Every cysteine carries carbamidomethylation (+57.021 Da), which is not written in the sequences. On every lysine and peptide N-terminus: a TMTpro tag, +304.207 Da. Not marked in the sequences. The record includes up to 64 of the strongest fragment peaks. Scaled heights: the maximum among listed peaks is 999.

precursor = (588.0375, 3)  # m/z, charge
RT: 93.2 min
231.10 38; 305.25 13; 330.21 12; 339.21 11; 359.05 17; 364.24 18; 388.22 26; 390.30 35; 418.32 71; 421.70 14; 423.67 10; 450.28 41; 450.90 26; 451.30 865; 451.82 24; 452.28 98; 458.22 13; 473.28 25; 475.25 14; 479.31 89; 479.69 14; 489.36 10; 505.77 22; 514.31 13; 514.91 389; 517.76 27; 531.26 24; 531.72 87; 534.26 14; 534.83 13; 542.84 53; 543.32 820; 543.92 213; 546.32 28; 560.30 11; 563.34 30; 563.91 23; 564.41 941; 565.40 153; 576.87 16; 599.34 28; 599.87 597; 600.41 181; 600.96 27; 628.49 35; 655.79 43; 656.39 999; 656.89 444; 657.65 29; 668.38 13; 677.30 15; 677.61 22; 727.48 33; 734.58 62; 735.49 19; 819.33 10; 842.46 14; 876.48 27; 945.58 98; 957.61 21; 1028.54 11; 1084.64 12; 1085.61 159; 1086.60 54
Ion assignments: 451.30 is y1 +K, 564.41 is y2 +L, 677.61 is y3 +I, 734.58 is y4 +G, 418.32 is b1 +L, 628.49 is b3 +PL, 727.48 is b4 +V, 957.61 is b6 +DD, 479.31 is b6++, 514.91 is b7++ +A, 1085.61 is b8 +G, 543.32 is b8++, 599.87 is b9++ +I, 656.39 is b10++ +L, 546.32 is y2-H2O, 505.77 is b7-H2O++, 390.30 is a1, 600.41 is a3, 565.40 is y2 isotope, 735.49 is y4 isotope, 1086.60 is b8 isotope
Leading candidate: LPLVDDAGILK
Confidence in the match: confident
Lower-ranked matches: none
Elemental formula: C69[13C]14H142N14[15N]4O22
Bonds covered: 8 of 10
Observed mass: 1761.091 Da

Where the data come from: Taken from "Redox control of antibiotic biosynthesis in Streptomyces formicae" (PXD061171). The sample under study is from Streptomyces formicae. Sample details: material: whole-cell biomass; medium: SFM agar; time: 5 days growth. The protease used was trypsin. Fragmentation was carried out by CID, with Orbitrap Eclipse as the instrument. Low-resolution MS/MS; allow 0.5 m/z on fragment masses.